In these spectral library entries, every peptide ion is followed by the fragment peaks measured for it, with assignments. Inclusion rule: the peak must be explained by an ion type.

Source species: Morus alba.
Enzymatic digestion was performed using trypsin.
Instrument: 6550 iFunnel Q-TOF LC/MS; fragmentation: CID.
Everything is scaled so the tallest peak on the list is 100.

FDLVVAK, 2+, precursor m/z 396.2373
72.079 3 imm. V
86.096 43 imm. L/I
120.081 100 imm. F
147.111 15 y1
148.112 2 y1+i
200.135 3 y4-17(2+)
201.120 9 y2-17
218.146 18 y2
235.110 13 a2
263.104 28 b2
317.216 20 y3
387.234 8 precursor-18(2+)
387.730 6 precursor-17(2+)
416.291 17 y4
447.257 5 a4
475.252 6 b4
529.375 52 y5
644.397 46 y6
Probability correct: 99%

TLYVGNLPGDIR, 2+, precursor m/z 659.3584
70.065 11 imm. P
72.082 49 imm. V
86.095 71 imm. L/I
112.086 9 imm. R-17
136.076 43 imm. Y
187.144 56 a2
215.136 65 b2
235.144 17 int(YV-28)
263.137 16 int(YV)
270.108 26 int(PGD)
288.204 54 y2
378.202 85 b3
403.224 19 y3
477.266 25 b4
516.276 18 b5-18
552.288 34 y10(2+)
557.303 100 y5
650.351 16 precursor-18(2+)
744.395 22 b7-17
761.416 16 b7
784.430 10 y7
841.453 100 y8
940.517 48 y9
1103.604 25 y10
Probability correct: 90%

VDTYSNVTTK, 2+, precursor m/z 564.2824
72.080 100 imm. V
74.059 13 imm. T
147.110 8 y1
187.106 33 a2
215.102 87 b2
237.125 9 int(TY-28)
247.107 5 int(TY-18)
248.158 22 y2
265.118 7 int(TY)
283.139 9 int(SNV-18)
298.139 17 b3-18
301.151 5 int(SNV)
315.165 11 int(NVT)
316.150 21 b3
349.211 18 y3
448.229 35 y8-18(2+)
448.276 8 y4
461.202 10 b4-18
514.754 5 y9(2+)
555.275 68 precursor-18(2+)
649.345 43 y6
812.414 23 y7
880.407 8 b8
895.459 5 y8-18
913.463 29 y8
1010.463 18 y9-18
1028.476 34 y9
Probability correct: 99%

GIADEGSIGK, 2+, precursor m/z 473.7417
86.095 38 imm. L/I
129.101 4 y1-18
143.117 100 a2
147.112 8 y1
171.113 68 b2
204.132 8 y2
242.147 17 b3
357.174 9 b4
373.136 10 int(ADEG)
379.681 9 y8-18(2+)
461.267 14 y5
590.316 7 y6
612.253 6 b7-18
687.336 3 y7-18
705.341 24 y7
776.377 95 y8
782.377 11 b9-18
Probability correct: 90%